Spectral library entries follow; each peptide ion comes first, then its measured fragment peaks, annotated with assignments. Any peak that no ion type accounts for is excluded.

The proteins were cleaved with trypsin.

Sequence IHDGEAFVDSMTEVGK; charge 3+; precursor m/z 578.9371
110.071	15	immonium H
120.081	55	immonium F
129.102	100	y_1-H2O+
204.134	12	y_2+
251.150	6	b_2+
303.203	13	y_3+
366.179	5	b_3+
425.191	6	y_8-NH3++
432.245	5	y_4+
435.204	21	b_8++
533.289	28	y_5+
623.276	38	b_6+
742.353	12	a_7+
751.371	19	y_7+
770.344	43	b_7+
866.393	34	y_8+
How sure: 99%

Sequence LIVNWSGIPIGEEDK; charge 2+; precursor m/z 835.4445
129.102	33	y_1-H2O+
159.091	11	immonium W
227.173	31	b_2+
391.184	5	y_3+
577.246	19	y_5+
672.307	14	y_6-H2O+
769.374	8	y_7-H2O+
787.383	100	y_7+
957.484	20	y_9+
1044.526	38	y_10+
1230.591	17	y_11+
1344.650	18	y_12+
How sure: 99%

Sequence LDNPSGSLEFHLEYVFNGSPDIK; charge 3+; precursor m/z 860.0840
110.071	25	immonium H
120.080	24	immonium F
129.101	23	y_1-H2O+
136.076	19	immonium Y
147.112	27	y_1+
201.123	41	a_2+
229.117	100	b_2+
260.195	77	y_2+
343.162	50	b_3+
472.277	77	y_4+
559.305	16	y_5+
616.330	70	y_6+
1381.692	42	y_12+
1518.754	28	y_13+
1665.819	24	y_14+
1907.949	20	y_16+
1994.973	19	y_17+
2051.997	71	y_18+
2121.018	23	y_19-H2O+
2219.069	39	y_20-NH3+
2236.085	46	y_20+
2350.128	31	y_21+
2465.166	28	y_22+
How sure: 99%

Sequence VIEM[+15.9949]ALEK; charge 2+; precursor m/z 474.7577
147.110	21	y_1+
185.162	100	a_2+
258.143	7	y_2-H2O+
276.152	11	y_2+
330.112	11	internal EM[+15.9949]A-H2O
348.121	12	internal EM[+15.9949]A
389.237	8	y_3+
425.225	4	y_7++
461.205	9	internal IEM[+15.9949]A
607.317	14	y_5+
672.356	56	y_6-CH4SO+
718.343	14	y_6-H2O+
736.354	83	y_6+
785.444	20	y_7-CH4SO+
849.442	30	y_7+
How sure: 99%